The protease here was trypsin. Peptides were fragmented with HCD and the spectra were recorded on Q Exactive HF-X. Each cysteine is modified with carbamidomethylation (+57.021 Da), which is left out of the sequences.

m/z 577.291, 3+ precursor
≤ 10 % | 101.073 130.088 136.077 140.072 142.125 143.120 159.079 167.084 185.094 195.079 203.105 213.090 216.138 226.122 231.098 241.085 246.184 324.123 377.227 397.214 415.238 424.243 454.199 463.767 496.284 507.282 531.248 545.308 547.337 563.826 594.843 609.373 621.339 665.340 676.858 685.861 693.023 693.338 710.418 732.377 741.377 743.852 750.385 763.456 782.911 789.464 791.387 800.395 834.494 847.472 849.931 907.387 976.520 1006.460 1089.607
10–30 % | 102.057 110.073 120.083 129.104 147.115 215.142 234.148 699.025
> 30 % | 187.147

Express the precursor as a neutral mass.
1728.851 Da, i.e. (m/z − 1.00728) × 3.

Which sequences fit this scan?
ETEEDLSHELAVMVK
Probability: 99%

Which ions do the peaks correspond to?
- 102.057: a(1)
- 110.073: imm H
- 129.104: y(1)-H2O
- 130.088: y(1)-NH3
- 147.115: y(1)
- 203.105: a(2)
- 213.090: b(2)-H2O
- 231.098: b(2)
- 246.184: y(2)
- 377.227: y(3)
- 463.767: y(8)++
- 507.282: y(9)++
- 547.337: y(5)
- 563.826: y(10)++
- 621.339: y(11)++
- 676.858: y(12)-H2O++
- 685.861: y(12)++
- 741.377: y(13)-H2O++
- 750.385: y(13)++
- 789.464: y(7)